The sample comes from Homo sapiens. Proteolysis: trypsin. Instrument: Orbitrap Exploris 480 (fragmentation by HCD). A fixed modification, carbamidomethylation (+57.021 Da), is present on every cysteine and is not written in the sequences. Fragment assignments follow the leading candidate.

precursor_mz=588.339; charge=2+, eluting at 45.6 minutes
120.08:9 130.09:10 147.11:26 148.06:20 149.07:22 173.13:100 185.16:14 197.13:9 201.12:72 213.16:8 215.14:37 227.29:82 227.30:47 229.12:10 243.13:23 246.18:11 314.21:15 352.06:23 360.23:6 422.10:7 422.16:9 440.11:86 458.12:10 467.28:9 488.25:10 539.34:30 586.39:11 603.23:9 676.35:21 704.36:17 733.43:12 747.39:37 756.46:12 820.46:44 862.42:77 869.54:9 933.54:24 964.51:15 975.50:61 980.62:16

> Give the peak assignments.
y1 = 147.11; y2 = 246.18; y5 = 586.39; y6 = 733.43; y7 = 820.46; y8 = 933.54; y8(2+) = 467.28; b2 = 243.13; y1-17 = 130.09; y7-64 = 756.46; y8-64 = 869.54; a2 = 215.14

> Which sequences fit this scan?
- ELISM[+15.9949]IQVVK	99%
Further peaks fit a co-eluting peptide: SLLDASEEAIK, 2+, precursor 588.31. Ions: b2 = 201.12; b3 = 314.21; y6 = 676.35; y7 = 747.39; y8 = 862.42; y9 = 975.50